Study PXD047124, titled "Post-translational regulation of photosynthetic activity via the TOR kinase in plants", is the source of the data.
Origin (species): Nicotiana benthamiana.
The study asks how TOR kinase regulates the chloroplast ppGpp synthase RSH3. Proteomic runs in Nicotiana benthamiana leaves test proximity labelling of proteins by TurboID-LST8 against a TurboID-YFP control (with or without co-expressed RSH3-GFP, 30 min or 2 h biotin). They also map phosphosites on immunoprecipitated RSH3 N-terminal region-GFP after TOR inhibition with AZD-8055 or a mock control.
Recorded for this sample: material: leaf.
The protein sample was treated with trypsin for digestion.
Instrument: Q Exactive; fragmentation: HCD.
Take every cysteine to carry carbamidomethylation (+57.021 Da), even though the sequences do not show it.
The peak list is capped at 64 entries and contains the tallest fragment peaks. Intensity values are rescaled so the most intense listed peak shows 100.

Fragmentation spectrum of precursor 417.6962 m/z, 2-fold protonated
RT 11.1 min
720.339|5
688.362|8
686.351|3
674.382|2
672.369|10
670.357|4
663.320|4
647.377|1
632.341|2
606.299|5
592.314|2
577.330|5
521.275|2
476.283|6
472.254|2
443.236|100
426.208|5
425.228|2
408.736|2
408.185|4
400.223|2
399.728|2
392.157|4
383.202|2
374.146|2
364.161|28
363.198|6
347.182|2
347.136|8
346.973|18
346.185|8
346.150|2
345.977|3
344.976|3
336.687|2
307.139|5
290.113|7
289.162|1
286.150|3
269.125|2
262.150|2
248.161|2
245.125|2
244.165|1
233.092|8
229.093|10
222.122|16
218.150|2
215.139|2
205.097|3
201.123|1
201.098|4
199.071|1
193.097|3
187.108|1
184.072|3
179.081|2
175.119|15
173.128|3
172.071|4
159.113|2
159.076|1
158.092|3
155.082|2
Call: GGGGYPGGGR
Certainty: 99%
Could also be: nothing close
PTMs: none
Monoisotopic mass: 833.3780 Da
Precursor error: -0.2 ppm
Share of listed intensity explained: 58%
Bond coverage: 7 of 9
Explained peaks:
- y_5, 443.24
- a_5, 364.16
- y_5++, 222.12
- y_1, 175.12
- b_4, 229.09
- y_4, 346.19
- y_5-NH3, 426.21
- y_6, 606.30
- y_8, 720.34
- y_7, 663.32
- b_3, 172.07
- a_4, 201.10
- b_5, 392.16
- y_1-NH3, 158.09
- internal PGGG, 269.13
- b_5-H2O, 374.15
- internal PG, 155.08
- y_3, 289.16